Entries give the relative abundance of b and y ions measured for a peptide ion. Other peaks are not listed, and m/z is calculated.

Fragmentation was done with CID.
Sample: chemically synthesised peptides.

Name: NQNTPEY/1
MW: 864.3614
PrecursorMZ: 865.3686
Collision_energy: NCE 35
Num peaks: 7
357.152 6 b3
408.177 36 y3
458.199 100 b4
509.224 13 y4
623.267 14 y5
684.295 26 b6
751.326 4 y6

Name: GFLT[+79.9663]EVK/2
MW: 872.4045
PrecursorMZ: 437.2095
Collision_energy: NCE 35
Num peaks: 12
147.113 10 y1
205.097 32 b2
246.181 12 y2
318.181 14 b3
335.165 6 y5^2
375.224 8 y3
408.699 41 y6^2
499.195 3 b4
556.238 26 y4
628.238 5 b5
669.322 100 y5
727.306 10 b6

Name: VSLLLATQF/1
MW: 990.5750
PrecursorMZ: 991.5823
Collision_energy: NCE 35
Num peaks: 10
395.193 3 y3
413.276 3 b4
466.230 4 y4
526.360 12 b5
579.314 19 y5
597.397 28 b6
692.398 6 y6
698.445 19 b7
805.482 4 y7
826.503 100 b8

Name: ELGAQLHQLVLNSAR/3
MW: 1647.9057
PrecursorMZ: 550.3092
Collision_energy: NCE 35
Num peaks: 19
243.134 4 b2
246.156 2 y2
280.661 13 y5^2
330.195 7 y6^2
333.188 9 y3
375.201 2 b7^2
447.231 51 y4
450.767 3 y8^2
495.772 4 b9^2
519.296 18 y9^2
560.315 100 y5
575.838 35 y10^2
601.848 5 b11^2
639.867 30 y11^2
659.383 35 y6
675.386 4 y12^2
702.386 1 b13^2
703.897 35 y13^2
772.468 2 y7

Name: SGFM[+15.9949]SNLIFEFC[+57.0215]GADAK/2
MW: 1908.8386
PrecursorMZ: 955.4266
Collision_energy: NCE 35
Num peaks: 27
333.177 4 y3
404.214 2 y4
439.165 4 b4
461.235 8 y5
526.197 1 b5
621.266 15 y6
640.240 2 b6
736.348 18 y13^2
753.324 14 b7
768.334 31 y7
809.866 3 y14^2
866.408 23 b8
883.400 7 y15^2
897.377 33 y8
911.911 3 y16^2
1013.476 8 b9
1044.446 100 y9
1142.519 11 b10
1157.530 50 y10
1270.614 14 y11
1289.587 7 b11
1384.657 6 y12
1449.618 4 b12
1471.689 11 y13
1577.676 4 b14
1692.703 6 b15
1763.740 2 b16

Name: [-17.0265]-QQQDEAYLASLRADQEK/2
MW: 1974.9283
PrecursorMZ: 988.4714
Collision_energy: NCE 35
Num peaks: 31
368.156 25 b3
404.214 11 y3
483.183 33 b4
519.241 5 y4
565.812 2 y10^2
590.278 14 y5
612.226 28 b5
647.344 9 y11^2
683.263 90 b6
729.355 5 b13^2
746.379 27 y6
747.383 100 y13^2
804.897 13 y14^2
846.326 35 b7
859.463 25 y7
868.926 4 y15^2
915.419 4 b16^2
946.495 82 y8
959.411 14 b8
1017.532 87 y9
1030.448 4 b9
1130.616 69 y10
1293.680 47 y11
1364.717 23 y12
1386.665 14 b12
1457.702 8 b13
1493.759 4 y13
1572.729 61 b14
1608.786 2 y14
1700.787 10 b15
1829.830 15 b16

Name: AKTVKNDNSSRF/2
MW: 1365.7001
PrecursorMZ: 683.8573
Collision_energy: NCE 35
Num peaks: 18
200.139 5 b2
400.255 9 b4
479.751 9 b9^2
484.233 9 y8^2
528.350 18 b5
533.767 9 y9^2
584.291 64 y10^2
601.318 36 b11^2
610.294 100 y5
642.393 14 b6
648.339 41 y11^2
725.321 14 y6
757.420 32 b7
839.364 86 y7
871.463 9 b8
967.459 73 y8
1066.528 36 y9
1167.575 41 y10

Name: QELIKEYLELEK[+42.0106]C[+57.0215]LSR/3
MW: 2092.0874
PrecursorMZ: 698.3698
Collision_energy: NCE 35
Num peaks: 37
258.108 6 b2
262.151 54 y2
268.136 2 y4^2
353.189 21 y5^2
371.193 7 b3
375.235 21 y3
417.711 7 y6^2
452.742 1 b7^2
474.253 38 y7^2
484.277 10 b4
509.284 4 b8^2
535.266 100 y4
538.774 13 y8^2
573.806 16 b9^2
595.316 12 y9^2
612.372 6 b5
630.348 20 b10^2
676.848 17 y10^2
705.371 79 y5
741.414 4 b6
779.922 36 b12^2
805.416 28 y12^2
834.414 80 y6
859.937 32 b13^2
861.958 26 y13^2
904.477 5 b7
916.479 66 b14^2
918.500 46 y14^2
947.498 44 y7
959.995 53 b15^2
983.022 4 y15^2
1017.562 6 b8
1076.541 19 y8
1146.604 10 b9
1189.625 3 y9
1259.688 4 b10
1388.731 9 b11

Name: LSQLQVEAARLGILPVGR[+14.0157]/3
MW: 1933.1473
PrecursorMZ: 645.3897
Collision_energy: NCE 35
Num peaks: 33
201.123 2 b2
278.184 2 y5^2
329.182 10 b3
345.224 2 y3
419.779 1 y8^2
442.277 60 y4
497.830 25 y9^2
533.348 23 y10^2
548.809 23 b10^2
555.361 39 y5
568.867 37 y11^2
570.325 19 b5
605.351 15 b11^2
633.388 50 y12^2
633.862 80 b12^2
668.445 11 y6
669.393 13 b6
682.922 75 y13^2
690.404 32 b13^2
725.467 15 y7
746.952 100 y14^2
795.472 1 b15^2
798.436 8 b7
803.494 96 y15^2
838.551 10 y8
845.007 2 b16^2
867.523 41 y16^2
869.473 6 b8
873.517 3 b17^2
911.039 14 y17^2
940.510 5 b9
1096.611 2 b10
1266.716 1 b12

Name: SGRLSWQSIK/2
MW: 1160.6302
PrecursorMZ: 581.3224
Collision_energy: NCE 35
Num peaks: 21
260.197 13 y2
301.162 9 b3
344.182 2 b6^2
347.229 27 y3
408.212 6 b7^2
414.246 5 b4
431.245 1 y7^2
451.728 12 b8^2
475.287 8 y4
501.278 12 b5
508.270 3 b9^2
509.296 4 y8^2
537.806 3 y9^2
661.367 9 y5
687.357 22 b6
748.399 17 y6
815.416 57 b7
861.483 19 y7
902.448 71 b8
1015.532 100 b9
1017.584 2 y8

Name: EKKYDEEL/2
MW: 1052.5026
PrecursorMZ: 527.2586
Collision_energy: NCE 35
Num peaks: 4
461.711 100 b7^2
462.737 100 y7^2
664.330 33 b5
796.372 67 y6

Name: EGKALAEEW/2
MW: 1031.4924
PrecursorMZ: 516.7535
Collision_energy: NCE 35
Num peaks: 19
187.071 3 b2
205.097 100 y1
285.666 3 b6^2
315.166 7 b3
334.140 46 y2
350.187 3 b7^2
386.203 7 b4
414.709 10 b8^2
423.721 7 y7^2
452.232 6 y8^2
463.182 48 y3
499.287 76 b5
534.219 54 y4
570.325 13 b6
647.304 12 y5
699.367 28 b7
718.341 10 y6
828.410 70 b8
846.436 3 y7

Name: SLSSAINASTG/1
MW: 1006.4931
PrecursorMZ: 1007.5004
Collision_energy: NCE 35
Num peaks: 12
375.187 1 b4
446.225 4 b5
449.199 6 y5
559.309 19 b6
562.283 12 y6
633.320 4 y7
673.352 16 b7
720.352 5 y8
744.389 99 b8
807.384 15 y9
831.421 39 b9
932.468 100 b10

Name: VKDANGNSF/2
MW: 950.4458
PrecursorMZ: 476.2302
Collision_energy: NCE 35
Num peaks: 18
166.086 78 y1
228.171 44 b2
253.118 78 y2
343.198 22 b3
350.175 6 b7^2
367.161 17 y3
393.691 94 b8^2
414.235 44 b4
424.183 39 y4
426.696 11 y8^2
528.278 61 b5
538.226 33 y5
585.299 22 b6
609.263 6 y6
699.342 67 b7
724.290 67 y7
786.374 100 b8
852.385 17 y8